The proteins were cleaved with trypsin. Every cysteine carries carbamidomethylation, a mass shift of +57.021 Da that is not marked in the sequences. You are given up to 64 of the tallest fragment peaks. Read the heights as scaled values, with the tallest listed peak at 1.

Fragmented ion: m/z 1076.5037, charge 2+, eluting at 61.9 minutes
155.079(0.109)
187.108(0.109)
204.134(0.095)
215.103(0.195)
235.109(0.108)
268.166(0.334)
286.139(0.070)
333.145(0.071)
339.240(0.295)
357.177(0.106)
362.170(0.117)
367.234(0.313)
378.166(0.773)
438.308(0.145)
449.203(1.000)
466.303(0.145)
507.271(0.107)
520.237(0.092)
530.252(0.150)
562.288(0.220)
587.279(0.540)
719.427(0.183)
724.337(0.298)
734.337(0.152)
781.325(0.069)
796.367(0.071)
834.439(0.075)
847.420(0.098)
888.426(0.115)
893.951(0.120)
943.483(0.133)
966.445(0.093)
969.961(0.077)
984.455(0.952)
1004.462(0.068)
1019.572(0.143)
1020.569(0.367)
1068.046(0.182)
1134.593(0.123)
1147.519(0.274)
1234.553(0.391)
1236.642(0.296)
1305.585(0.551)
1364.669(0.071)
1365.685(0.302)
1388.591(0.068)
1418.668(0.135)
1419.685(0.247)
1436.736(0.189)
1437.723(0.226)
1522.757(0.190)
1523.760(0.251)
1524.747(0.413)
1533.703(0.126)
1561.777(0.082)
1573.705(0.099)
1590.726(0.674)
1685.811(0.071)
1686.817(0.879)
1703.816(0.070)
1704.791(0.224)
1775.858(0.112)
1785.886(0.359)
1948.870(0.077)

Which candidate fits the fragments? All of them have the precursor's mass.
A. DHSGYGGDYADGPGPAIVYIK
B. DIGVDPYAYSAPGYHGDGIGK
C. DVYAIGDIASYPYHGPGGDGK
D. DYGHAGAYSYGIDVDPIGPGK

Answer: C

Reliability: 99%
Annotation:
187.11 a2
204.13 y2
215.10 b2
235.11 int(YA)
286.14 int(IGD)
357.18 int(AIGD)
378.17 b3
449.20 b4
530.25 y6
562.29 b5
587.28 y7
724.34 y8
734.34 b7
847.42 b8
966.45 y10-H2O
984.46 y10
1147.52 y11
1234.55 y12
1305.59 y13
1418.67 y14
1533.70 y15
1573.71 y16-NH3
1590.73 y16
1703.82 y17
1948.87 b19